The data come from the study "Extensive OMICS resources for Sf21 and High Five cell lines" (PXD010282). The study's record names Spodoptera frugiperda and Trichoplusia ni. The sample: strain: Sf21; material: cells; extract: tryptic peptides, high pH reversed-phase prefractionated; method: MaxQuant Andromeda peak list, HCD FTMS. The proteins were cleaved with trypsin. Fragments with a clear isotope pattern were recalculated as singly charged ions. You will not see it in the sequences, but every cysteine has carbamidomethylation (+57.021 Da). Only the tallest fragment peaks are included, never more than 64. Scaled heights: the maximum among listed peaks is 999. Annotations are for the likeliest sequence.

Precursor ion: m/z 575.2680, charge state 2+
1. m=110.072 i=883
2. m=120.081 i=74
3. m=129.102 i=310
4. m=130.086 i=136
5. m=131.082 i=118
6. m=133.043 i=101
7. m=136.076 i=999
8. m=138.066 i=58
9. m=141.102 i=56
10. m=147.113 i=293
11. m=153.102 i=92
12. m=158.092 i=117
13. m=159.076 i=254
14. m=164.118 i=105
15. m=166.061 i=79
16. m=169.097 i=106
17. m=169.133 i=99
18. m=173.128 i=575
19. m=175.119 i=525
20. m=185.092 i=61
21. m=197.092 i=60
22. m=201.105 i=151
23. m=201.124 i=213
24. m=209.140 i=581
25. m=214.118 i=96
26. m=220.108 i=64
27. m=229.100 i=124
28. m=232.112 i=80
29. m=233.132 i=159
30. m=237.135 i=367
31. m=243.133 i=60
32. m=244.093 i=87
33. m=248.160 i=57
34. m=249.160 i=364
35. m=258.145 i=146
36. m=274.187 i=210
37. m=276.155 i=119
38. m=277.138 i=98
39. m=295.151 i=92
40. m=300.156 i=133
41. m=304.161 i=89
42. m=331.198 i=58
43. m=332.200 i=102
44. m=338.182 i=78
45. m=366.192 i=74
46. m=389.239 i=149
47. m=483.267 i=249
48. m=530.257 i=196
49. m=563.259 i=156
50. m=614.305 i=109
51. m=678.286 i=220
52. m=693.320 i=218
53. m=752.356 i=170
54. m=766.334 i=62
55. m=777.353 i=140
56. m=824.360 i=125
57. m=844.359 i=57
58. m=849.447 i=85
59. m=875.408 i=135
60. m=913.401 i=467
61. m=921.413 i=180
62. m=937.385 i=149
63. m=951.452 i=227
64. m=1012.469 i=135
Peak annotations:
y1: 175.119
y6: 766.334
y7: 913.401
y8: 1012.469
b2: 237.135
y1-NH3: 158.092
b3-H2O: 366.192
a2: 209.140
H immonium: 110.072
F immonium: 120.081
C(cam) immonium: 133.043
ID: HVFCLSCAR
How sure: almost certain
Close rivals: nothing close
Monoisotopic mass: 1148.5219 Da
Error: -0.4 ppm
Backbone bonds with an ion: 4 of 8
Order not fixed by the main ion series: C4-A8